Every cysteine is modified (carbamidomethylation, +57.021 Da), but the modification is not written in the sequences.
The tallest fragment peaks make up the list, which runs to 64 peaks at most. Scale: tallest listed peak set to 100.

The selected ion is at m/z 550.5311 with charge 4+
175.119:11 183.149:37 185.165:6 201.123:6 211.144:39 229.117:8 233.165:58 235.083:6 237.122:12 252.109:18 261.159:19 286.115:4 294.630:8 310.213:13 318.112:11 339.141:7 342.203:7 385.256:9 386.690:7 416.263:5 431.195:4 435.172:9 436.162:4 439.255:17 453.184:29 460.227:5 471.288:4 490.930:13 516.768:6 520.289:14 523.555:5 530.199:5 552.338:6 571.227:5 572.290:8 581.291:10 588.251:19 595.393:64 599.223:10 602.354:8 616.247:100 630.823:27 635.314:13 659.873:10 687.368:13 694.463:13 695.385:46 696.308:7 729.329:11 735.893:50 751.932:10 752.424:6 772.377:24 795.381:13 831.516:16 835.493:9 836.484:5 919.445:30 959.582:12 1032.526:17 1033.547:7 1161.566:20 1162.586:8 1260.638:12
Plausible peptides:
1) NHSNYIPLVELFHDTIMR (0.99)
Explained intensity: 69%
Source protein: Farnesyl pyrophosphate synthase (PSYICH_LOCUS1910, A0A9P0G8G0)
Species: Psylliodes chrysocephalus
Neutral mass: 2198.095 Da
Fragment assignments: {"b5": 616.247, "internal-LF-CO": 233.165, "y12²⁺": 735.893, "internal-IP": 211.144, "internal-IP-CO": 183.149, "y7": 919.445, "b4": 453.184, "y10²⁺": 630.823, "y6": 772.377, "y9": 1161.566, "a5": 588.251, "internal-LF": 261.159, "b2": 252.109, "internal-PLVE": 439.255, "y8": 1032.526, "y4": 520.289, "y5": 635.314, "y12³⁺": 490.930, "y11²⁺": 687.368, "internal-PLV": 310.213, "y10": 1260.638, "y1": 175.119, "b6": 729.329, "y9²⁺": 581.291, "b5-NH3": 599.223, "b4-H2O": 435.172, "y9-H2O²⁺": 572.290, "internal-VE": 229.117, "internal-LVE": 342.203, "y6²⁺": 386.690, "b3": 339.141, "b2-NH3": 235.083, "y8²⁺": 516.768, "internal-PLVEL": 552.338, "internal-VE-CO": 201.123, "y7²⁺": 460.227, "b4-NH3": 436.162}

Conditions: The analysed material came from Psylliodes chrysocephalus. Sample conditions: material: whole body, adult females (pool of 4). Proteolytic enzyme: trypsin. The mass spectrometer used was Q Exactive, with HCD as the fragmentation method.